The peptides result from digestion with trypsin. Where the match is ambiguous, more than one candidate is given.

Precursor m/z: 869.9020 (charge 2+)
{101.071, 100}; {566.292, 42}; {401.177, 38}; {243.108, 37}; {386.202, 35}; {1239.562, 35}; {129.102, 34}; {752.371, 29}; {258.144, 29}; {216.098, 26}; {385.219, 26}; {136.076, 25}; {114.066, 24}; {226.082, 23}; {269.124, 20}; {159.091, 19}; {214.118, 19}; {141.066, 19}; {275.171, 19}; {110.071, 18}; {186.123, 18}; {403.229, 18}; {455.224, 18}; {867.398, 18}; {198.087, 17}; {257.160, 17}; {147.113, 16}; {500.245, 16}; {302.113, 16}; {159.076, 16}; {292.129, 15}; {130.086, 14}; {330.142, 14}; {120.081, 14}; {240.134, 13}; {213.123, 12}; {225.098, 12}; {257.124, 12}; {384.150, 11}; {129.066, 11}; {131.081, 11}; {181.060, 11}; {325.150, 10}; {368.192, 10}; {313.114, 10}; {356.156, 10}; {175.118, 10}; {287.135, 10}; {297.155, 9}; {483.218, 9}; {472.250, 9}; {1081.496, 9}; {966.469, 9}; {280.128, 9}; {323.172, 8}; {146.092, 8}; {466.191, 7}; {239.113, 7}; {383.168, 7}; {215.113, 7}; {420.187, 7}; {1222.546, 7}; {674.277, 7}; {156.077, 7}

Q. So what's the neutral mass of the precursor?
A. Result 1737.789 Da; calc: (m/z − 1.00728) × 2.

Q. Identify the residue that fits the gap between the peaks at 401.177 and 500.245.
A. A gap of 99.068 fits valine (V), residue mass 99.068.

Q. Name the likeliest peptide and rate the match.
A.
* ASQNVGTN(+0.98)VDWYQQK (prob. 99%)

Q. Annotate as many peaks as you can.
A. 147.113 y1+, 275.171 y2+, 403.229 y3+, 566.292 y4+, 752.371 y5+, 867.398 y6+, 966.469 y7+, 1081.496 y8+, 1239.562 y10+, 159.076 b2+, 287.135 b3+, 401.177 b4+, 500.245 b5+, 129.102 y1-H2O+, 130.086 y1-NH3+, 257.160 y2-H2O+, 258.144 y2-NH3+, 385.219 y3-H2O+, 386.202 y3-NH3+, 1222.546 y10-NH3+, 141.066 b2-H2O+, 269.124 b3-H2O+, 383.168 b4-H2O+, 384.150 b4-NH3+, 483.218 b5-NH3+, 131.081 a2+, 472.250 a5+, 186.123 internal-NV-CO, 198.087 internal-SQ-H2O, 214.118 internal-NV, 215.113 internal-QN-CO, 216.098 internal-SQ, 243.108 internal-QN, 257.124 internal-QQ, 292.129 internal-YQ, 302.113 internal-DW, 330.142 internal-SQN, 420.187 internal-YQQ, 101.071 imm(Q), 136.076 imm(Y), 159.091 imm(W)

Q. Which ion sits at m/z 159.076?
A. The ion b2+ accounts for m/z 159.076: the first 2 residues (AS), charge 1+.

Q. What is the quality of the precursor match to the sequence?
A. The deviation from the calculated m/z of 869.9052 is -3.7 ppm.